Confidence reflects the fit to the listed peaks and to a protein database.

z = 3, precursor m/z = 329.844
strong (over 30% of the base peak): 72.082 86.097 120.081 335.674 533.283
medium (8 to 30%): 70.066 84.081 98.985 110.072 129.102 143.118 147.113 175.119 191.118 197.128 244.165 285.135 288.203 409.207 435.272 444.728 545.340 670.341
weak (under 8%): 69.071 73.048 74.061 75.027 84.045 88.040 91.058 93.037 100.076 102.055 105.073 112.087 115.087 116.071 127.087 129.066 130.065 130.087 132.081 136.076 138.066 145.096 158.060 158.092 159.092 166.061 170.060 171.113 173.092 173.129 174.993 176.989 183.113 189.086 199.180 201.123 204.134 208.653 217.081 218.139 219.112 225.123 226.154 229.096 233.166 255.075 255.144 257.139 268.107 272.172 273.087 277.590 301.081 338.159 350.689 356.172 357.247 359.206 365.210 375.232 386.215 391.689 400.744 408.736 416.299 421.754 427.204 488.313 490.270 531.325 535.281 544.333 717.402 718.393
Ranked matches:
* VAFHFNPR 99%
Calculated monoisotopic mass: 986.5086 Da
Matched intensity: 52%
Order not fixed by the main ion series: none
Annotated peaks:
- 70.066: P immonium
- 72.082: V immonium
- 110.072: H immonium
- 112.087: R-NH3 immonium
- 120.081: F immonium
- 143.118: a2
- 158.092: y1-NH3
- 171.113: b2
- 175.119: y1
- 191.118: internal AF-CO
- 219.112: internal AF
- 255.144: y2-NH3
- 257.139: internal FH-CO
- 272.172: y2
- 285.135: internal FH
- 335.674: y5²⁺
- 356.172: internal AFH
- 386.215: y3
- 409.207: y6²⁺
- 444.728: y7²⁺
- 533.283: y4
- 670.341: y5

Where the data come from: The specimen is from Homo sapiens. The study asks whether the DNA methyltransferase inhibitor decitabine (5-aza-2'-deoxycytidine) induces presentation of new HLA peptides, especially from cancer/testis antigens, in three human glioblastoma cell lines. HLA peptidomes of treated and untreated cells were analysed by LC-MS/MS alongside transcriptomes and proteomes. Sample conditions: material: glioblastoma cell line cells. Fragmentation was done with HCD.